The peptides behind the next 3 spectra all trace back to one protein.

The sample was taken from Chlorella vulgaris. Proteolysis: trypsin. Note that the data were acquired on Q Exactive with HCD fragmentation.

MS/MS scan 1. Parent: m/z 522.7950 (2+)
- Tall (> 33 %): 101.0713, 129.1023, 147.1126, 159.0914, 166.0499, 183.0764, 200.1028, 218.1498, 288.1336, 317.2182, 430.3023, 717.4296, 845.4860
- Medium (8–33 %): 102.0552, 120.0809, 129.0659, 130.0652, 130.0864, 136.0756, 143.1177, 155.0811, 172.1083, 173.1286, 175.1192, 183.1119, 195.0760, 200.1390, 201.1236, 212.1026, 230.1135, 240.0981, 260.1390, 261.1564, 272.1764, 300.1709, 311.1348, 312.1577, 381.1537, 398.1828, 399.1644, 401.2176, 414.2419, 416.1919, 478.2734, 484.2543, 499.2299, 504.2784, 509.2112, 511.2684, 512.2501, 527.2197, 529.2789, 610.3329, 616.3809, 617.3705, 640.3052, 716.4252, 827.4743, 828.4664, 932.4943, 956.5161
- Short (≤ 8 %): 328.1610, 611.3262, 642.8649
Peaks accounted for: y1 at 147.1126; y2 at 218.1498; y3 at 317.2182; y4 at 430.3023; y5 at 616.3809; y6 at 717.4296; y7 at 845.4860; b2 at 200.1028; b3 at 328.1610; y1-18 at 129.1023; y1-17 at 130.0864; y2-18 at 200.1390; y2-17 at 201.1236; y7-18 at 827.4743; y7-17 at 828.4664; y7-18^2+ at 414.2419; y8-17 at 956.5161; y8-18^2+ at 478.2734; b2-17 at 183.0764; b3-17 at 311.1348; a2 at 172.1083; int QT-18 at 212.1026; int QT at 230.1135; int TW-28 at 260.1390; int WI-28 at 272.1764; int TW at 288.1336; int WI at 300.1709; int QTW-18 at 398.1828; int TWI at 401.2176; int QTW at 416.1919; int QTWI at 529.2789; Q immonium at 101.0713; W immonium at 159.0914
Call: AQQTWIVAK - high

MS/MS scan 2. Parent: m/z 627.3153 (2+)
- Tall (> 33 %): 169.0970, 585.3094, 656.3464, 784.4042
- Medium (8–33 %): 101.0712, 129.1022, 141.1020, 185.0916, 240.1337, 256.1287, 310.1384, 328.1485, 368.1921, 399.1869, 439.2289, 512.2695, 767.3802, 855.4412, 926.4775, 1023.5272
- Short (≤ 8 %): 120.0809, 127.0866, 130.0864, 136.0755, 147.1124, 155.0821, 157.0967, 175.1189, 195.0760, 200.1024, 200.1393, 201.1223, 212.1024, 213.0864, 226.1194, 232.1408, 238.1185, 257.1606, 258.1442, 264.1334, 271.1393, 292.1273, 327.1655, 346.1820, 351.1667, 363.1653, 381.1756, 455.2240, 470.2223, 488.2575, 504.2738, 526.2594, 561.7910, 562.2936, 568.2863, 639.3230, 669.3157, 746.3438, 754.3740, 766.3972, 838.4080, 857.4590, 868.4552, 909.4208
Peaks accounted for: y1 at 175.1189; y2 at 232.1408; y3 at 346.1820; y5 at 488.2575; y6 at 585.3094; y7 at 656.3464; y8 at 784.4042; y9 at 855.4412; y10 at 926.4775; y11 at 1023.5272; y11^2+ at 512.2695; b3 at 328.1485; b4 at 399.1869; b5 at 470.2223; b7 at 669.3157; y6-17 at 568.2863; y7-17 at 639.3230; y8-17 at 767.3802; y9-17 at 838.4080; y10-17^2+ at 455.2240; b2-18 at 213.0864; b3-18 at 310.1384; b4-18 at 381.1756; int PA-28 at 141.1020; int SP-28 at 157.0967; int PA at 169.0970; int SP at 185.0916; int AQ at 200.1024; int SPA-18 at 238.1185; int PAA at 240.1337; int SPA at 256.1287; int AAQ at 271.1393; int SPAA at 327.1655; int PAAQ at 368.1921; int PAAQA at 439.2289; Q immonium at 101.0712
Call: (ac)-TSPAAQAPAANGR - high

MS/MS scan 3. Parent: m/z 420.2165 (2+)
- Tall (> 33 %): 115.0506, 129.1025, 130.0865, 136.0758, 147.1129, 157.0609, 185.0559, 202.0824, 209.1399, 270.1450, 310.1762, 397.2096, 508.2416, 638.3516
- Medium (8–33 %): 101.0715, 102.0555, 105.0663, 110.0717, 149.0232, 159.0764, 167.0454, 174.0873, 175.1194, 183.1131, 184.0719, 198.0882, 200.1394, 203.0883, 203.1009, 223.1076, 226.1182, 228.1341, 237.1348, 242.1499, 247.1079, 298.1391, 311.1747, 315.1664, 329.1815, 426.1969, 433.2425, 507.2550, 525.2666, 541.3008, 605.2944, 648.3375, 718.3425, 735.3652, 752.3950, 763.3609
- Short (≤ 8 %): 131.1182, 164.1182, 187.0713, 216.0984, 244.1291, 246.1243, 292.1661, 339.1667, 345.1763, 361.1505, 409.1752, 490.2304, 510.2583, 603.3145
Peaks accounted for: y1 at 147.1129; y2 at 310.1762; y3 at 397.2096; y4 at 525.2666; y5 at 638.3516; y6 at 752.3950; b2 at 202.0824; b3 at 315.1664; y1-18 at 129.1025; y1-17 at 130.0865; y2-18 at 292.1661; y4-18 at 507.2550; y4-17 at 508.2416; y6-17 at 735.3652; b2-18 at 184.0719; b2-17 at 185.0559; b3-17 at 298.1391; b4-17 at 426.1969; a2 at 174.0873; int QS-18 at 198.0882; int NL-28 at 200.1394; int QS at 216.0984; int NL at 228.1341; int LQ at 242.1499; int LQS at 329.1815; Q immonium at 101.0715; Y immonium at 136.0758; b2 iso1 at 203.0883
Call: SNLQSYK - high

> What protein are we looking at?
Uncharacterized protein (D9Q98_001600, A0A9D4TUM8).

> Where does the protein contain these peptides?
TSPAAQAPAANGR (2-14), SNLQSYK (109-115), AQQTWIVAK (228-236).

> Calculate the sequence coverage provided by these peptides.
Residue count: 29 covered of 273 total (11%).